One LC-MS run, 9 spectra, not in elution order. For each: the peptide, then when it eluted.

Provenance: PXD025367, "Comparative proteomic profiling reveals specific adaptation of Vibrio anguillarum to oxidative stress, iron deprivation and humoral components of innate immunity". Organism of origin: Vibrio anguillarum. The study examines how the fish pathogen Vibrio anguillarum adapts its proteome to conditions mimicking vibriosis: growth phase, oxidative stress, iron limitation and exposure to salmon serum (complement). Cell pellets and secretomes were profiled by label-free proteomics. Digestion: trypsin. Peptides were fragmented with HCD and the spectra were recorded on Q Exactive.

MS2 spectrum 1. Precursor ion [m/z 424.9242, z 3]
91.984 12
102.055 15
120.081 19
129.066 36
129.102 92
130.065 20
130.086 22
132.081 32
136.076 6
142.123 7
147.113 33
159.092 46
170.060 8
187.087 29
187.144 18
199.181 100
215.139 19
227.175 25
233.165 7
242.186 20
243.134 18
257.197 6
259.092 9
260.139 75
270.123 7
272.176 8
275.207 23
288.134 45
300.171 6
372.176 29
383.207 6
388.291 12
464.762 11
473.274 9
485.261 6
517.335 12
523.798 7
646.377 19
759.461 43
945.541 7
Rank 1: LLTWLEELKK [0.99]
Fragment matches:
91.984 12 none
102.055 15 immonium E
120.081 19 none
129.066 36 none
129.102 92 y1-H2O
130.065 20 none
130.086 22 y1-NH3
132.081 32 none
136.076 6 none
142.123 7 none
147.113 33 y1
159.092 46 immonium W
170.060 8 none
187.087 29 none
187.144 18 internal LT-CO
199.181 100 a2
215.139 19 internal LT
227.175 25 b2
233.165 7 none
242.186 20 internal LK
243.134 18 internal LE
257.197 6 y2-H2O
259.092 9 internal EE
260.139 75 internal TW-CO
270.123 7 internal TW-H2O
272.176 8 internal WL-CO
275.207 23 y2
288.134 45 internal TW
300.171 6 internal WL
372.176 29 internal LEE
383.207 6 none
388.291 12 y3
464.762 11 y7-NH3(2+)
473.274 9 y7(2+)
485.261 6 internal LEEL
517.335 12 y4
523.798 7 y8(2+)
646.377 19 y5
759.461 43 y6
945.541 7 y7
tR = 30.7 min

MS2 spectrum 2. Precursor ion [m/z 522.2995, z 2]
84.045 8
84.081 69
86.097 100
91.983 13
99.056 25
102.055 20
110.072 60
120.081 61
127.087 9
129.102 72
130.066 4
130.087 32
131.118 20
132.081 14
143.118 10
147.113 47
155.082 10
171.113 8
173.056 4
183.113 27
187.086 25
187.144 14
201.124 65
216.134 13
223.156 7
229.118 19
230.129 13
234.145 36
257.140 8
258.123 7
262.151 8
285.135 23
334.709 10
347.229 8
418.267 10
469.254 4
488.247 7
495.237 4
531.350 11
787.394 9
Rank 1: EVFHIALSK [0.99]
Fragment matches:
84.045 8 immonium E-H2O
84.081 69 immonium K-NH3
86.097 100 immonium L/I
91.983 13 none
99.056 25 none
102.055 20 a1
110.072 60 immonium H
120.081 61 immonium F
127.087 9 none
129.102 72 y1-H2O
130.066 4 none
130.087 32 y1-NH3
131.118 20 none
132.081 14 none
143.118 10 none
147.113 47 y1
155.082 10 none
171.113 8 none
173.056 4 none
183.113 27 none
187.086 25 none
187.144 14 none
201.124 65 a2
216.134 13 y2-H2O
223.156 7 none
229.118 19 b2
230.129 13 none
234.145 36 y2
257.140 8 internal FH-CO
258.123 7 none
262.151 8 none
285.135 23 internal FH
334.709 10 y6(2+)
347.229 8 y3
418.267 10 y4
469.254 4 internal FHIA
488.247 7 none
495.237 4 b4-H2O
531.350 11 y5
787.394 9 none
tR = 19.5 min

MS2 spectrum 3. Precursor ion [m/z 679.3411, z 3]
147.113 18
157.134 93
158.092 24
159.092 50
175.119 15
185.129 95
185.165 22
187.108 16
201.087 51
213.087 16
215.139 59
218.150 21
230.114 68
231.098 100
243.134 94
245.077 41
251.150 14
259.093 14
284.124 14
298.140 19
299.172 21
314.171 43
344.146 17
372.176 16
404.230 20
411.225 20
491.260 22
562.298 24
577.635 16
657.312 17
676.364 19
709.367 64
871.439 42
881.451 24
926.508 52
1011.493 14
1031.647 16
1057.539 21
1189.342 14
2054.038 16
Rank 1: EDVIEAINAAETAFASWAK [0.99]
Fragment matches:
147.113 18 y1
157.134 93 none
158.092 24 none
159.092 50 immonium W
175.119 15 none
185.129 95 none
185.165 22 none
187.108 16 none
201.087 51 none
213.087 16 none
215.139 59 none
218.150 21 y2
230.114 68 none
231.098 100 none
243.134 94 none
245.077 41 b2
251.150 14 none
259.093 14 none
284.124 14 none
298.140 19 none
299.172 21 internal AIN
314.171 43 internal IEA
344.146 17 b3
372.176 16 none
404.230 20 y3
411.225 20 none
491.260 22 y4
562.298 24 y5
577.635 16 none
657.312 17 b6
676.364 19 none
709.367 64 y6
871.439 42 none
881.451 24 y8
926.508 52 none
1011.493 14 none
1031.647 16 none
1057.539 21 none
1189.342 14 none
2054.038 16 none
tR = 73.0 min

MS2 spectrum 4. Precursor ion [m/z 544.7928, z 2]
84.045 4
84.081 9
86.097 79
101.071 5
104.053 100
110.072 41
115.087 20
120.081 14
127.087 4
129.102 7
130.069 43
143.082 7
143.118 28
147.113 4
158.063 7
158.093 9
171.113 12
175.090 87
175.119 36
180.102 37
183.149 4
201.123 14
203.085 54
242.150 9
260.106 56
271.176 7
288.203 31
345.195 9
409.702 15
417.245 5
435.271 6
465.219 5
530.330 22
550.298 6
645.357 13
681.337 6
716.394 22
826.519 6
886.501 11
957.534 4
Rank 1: MAGLADIEIR [0.99]
Fragment matches:
84.045 4 immonium E-H2O
84.081 9 none
86.097 79 immonium L/I
101.071 5 none
104.053 100 immonium M
110.072 41 none
115.087 20 none
120.081 14 none
127.087 4 none
129.102 7 none
130.069 43 none
143.082 7 none
143.118 28 internal GL-CO
147.113 4 none
158.063 7 none
158.093 9 y1-NH3
171.113 12 internal GL
175.090 87 a2
175.119 36 y1
180.102 37 none
183.149 4 none
201.123 14 none
203.085 54 b2
242.150 9 internal AGL
260.106 56 b3
271.176 7 y2-NH3
288.203 31 y2
345.195 9 none
409.702 15 none
417.245 5 y3
435.271 6 none
465.219 5 none
530.330 22 y4
550.298 6 none
645.357 13 y5
681.337 6 none
716.394 22 y6
826.519 6 none
886.501 11 y8
957.534 4 y9
tR = 28.4 min

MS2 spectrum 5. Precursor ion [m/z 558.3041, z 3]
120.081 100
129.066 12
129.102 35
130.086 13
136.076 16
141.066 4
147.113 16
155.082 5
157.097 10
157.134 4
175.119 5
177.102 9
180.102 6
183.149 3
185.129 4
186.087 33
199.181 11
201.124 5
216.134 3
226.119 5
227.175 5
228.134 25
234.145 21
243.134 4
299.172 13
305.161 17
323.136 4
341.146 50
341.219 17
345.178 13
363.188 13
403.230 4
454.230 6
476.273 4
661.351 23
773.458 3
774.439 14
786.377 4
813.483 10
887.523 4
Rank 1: AGGFPGADIILGQIESK [0.99]
Fragment matches:
120.081 100 immonium F
129.066 12 b2
129.102 35 y1-H2O
130.086 13 y1-NH3
136.076 16 none
141.066 4 none
147.113 16 y1
155.082 5 internal PG
157.097 10 none
157.134 4 none
175.119 5 none
177.102 9 none
180.102 6 none
183.149 3 none
185.129 4 none
186.087 33 b3
199.181 11 internal II-CO
201.124 5 none
216.134 3 y2-H2O
226.119 5 internal PGA
227.175 5 internal II
228.134 25 none
234.145 21 y2
243.134 4 internal IE
299.172 13 internal LGQ
305.161 17 none
323.136 4 none
341.146 50 internal PGAD
341.219 17 none
345.178 13 y3-H2O
363.188 13 y3
403.230 4 none
454.230 6 internal PGADI
476.273 4 y4
661.351 23 y6
773.458 3 none
774.439 14 y7
786.377 4 b9
813.483 10 none
887.523 4 y8
tR = 48.3 min

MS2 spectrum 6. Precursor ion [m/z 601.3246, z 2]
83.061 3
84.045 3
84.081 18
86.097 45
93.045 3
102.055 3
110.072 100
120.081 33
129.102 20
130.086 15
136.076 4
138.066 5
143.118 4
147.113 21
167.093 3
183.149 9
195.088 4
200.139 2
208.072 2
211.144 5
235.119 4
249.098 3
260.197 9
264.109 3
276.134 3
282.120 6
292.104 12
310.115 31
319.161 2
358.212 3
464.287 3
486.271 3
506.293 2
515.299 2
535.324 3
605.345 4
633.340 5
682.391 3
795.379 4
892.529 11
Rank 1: DGHPLFAGFIK [0.99]
Fragment matches:
83.061 3 none
84.045 3 none
84.081 18 immonium K-NH3
86.097 45 immonium L/I
93.045 3 none
102.055 3 none
110.072 100 immonium H
120.081 33 immonium F
129.102 20 y1-H2O
130.086 15 y1-NH3
136.076 4 none
138.066 5 none
143.118 4 none
147.113 21 y1
167.093 3 internal GH-CO
183.149 9 internal PL-CO
195.088 4 internal GH
200.139 2 none
208.072 2 none
211.144 5 internal PL
235.119 4 internal HP
249.098 3 none
260.197 9 y2
264.109 3 none
276.134 3 internal FAG
282.120 6 a3
292.104 12 b3-H2O
310.115 31 b3
319.161 2 none
358.212 3 internal PLF
464.287 3 y4
486.271 3 internal PLFAG
506.293 2 none
515.299 2 y9(2+)
535.324 3 y5
605.345 4 none
633.340 5 internal PLFAGF
682.391 3 y6
795.379 4 b8
892.529 11 y8
tR = 29.2 min

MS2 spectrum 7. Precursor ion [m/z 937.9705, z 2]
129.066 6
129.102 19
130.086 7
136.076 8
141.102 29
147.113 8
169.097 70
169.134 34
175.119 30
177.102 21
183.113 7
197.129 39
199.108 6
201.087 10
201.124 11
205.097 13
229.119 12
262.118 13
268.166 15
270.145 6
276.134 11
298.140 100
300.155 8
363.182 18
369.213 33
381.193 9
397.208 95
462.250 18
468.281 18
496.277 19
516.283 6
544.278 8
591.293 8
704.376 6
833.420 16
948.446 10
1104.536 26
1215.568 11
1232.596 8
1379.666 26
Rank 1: VPAEVFQGVDEIEVGMR [0.99]
Fragment matches:
129.066 6 none
129.102 19 none
130.086 7 none
136.076 8 none
141.102 29 internal PA-CO
147.113 8 none
169.097 70 internal PA
169.134 34 a2
175.119 30 y1
177.102 21 none
183.113 7 none
197.129 39 b2
199.108 6 none
201.087 10 internal AE
201.124 11 internal EV-CO
205.097 13 none
229.119 12 internal EV
262.118 13 none
268.166 15 b3
270.145 6 none
276.134 11 internal FQ
298.140 100 internal PAE
300.155 8 internal AEV
363.182 18 y3
369.213 33 a4
381.193 9 none
397.208 95 b4
462.250 18 y4
468.281 18 a5
496.277 19 b5
516.283 6 none
544.278 8 internal PAEVF
591.293 8 y5
704.376 6 y6
833.420 16 y7
948.446 10 y8
1104.536 26 y10
1215.568 11 y11-NH3
1232.596 8 y11
1379.666 26 y12
tR = 41.4 min

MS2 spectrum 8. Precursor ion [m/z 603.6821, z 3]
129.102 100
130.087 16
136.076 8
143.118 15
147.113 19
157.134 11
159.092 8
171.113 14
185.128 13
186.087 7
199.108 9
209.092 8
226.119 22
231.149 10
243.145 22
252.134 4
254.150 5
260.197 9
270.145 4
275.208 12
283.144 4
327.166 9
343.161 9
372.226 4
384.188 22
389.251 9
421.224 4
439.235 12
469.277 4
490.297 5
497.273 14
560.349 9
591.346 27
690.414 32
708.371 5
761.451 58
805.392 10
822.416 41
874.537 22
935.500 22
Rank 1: KYFPTANIIAVTTNKK [0.99]
Fragment matches:
129.102 100 y1-H2O
130.087 16 y1-NH3
136.076 8 immonium Y
143.118 15 internal AV-CO
147.113 19 y1
157.134 11 internal IA-CO
159.092 8 none
171.113 14 internal AV
185.128 13 internal IA
186.087 7 internal AN
199.108 9 internal PT
209.092 8 none
226.119 22 none
231.149 10 none
243.145 22 internal NK
252.134 4 internal PTA-H2O
254.150 5 none
260.197 9 none
270.145 4 internal PTA
275.208 12 y2
283.144 4 none
327.166 9 none
343.161 9 none
372.226 4 y3-NH3
384.188 22 internal PTAN
389.251 9 y3
421.224 4 b3-H2O
439.235 12 b3
469.277 4 none
490.297 5 y4
497.273 14 internal PTANI
560.349 9 none
591.346 27 y5
690.414 32 y6
708.371 5 b6
761.451 58 y7
805.392 10 b7-NH3
822.416 41 b7
874.537 22 y8
935.500 22 b8
tR = 19.3 min

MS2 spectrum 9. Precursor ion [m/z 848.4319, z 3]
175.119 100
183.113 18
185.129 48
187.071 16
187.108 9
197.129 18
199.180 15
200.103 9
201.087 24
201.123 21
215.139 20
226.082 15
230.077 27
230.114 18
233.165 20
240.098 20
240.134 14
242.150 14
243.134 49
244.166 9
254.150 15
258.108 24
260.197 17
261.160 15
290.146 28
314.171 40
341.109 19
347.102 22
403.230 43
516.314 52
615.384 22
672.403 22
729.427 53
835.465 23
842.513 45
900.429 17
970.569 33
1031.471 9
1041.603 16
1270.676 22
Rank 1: LSAEQELEMLENDAQLNVLLDR [0.99]
Fragment matches:
175.119 100 y1
183.113 18 b2-H2O
185.129 48 none
187.071 16 internal DA
187.108 9 none
197.129 18 none
199.180 15 none
200.103 9 internal AQ
201.087 24 internal AE
201.123 21 b2
215.139 20 internal EL-CO
226.082 15 none
230.077 27 internal ND
230.114 18 internal EQ-CO
233.165 20 none
240.098 20 internal EQ-H2O
240.134 14 none
242.150 14 internal QL
243.134 49 internal EL
244.166 9 a3
254.150 15 b3-H2O
258.108 24 internal EQ
260.197 17 none
261.160 15 none
290.146 28 y2
314.171 40 none
341.109 19 none
347.102 22 none
403.230 43 y3
516.314 52 y4
615.384 22 y5
672.403 22 none
729.427 53 y6
835.465 23 none
842.513 45 y7
900.429 17 b8
970.569 33 y8
1031.471 9 b9
1041.603 16 y9
1270.676 22 y11
tR = 61.5 min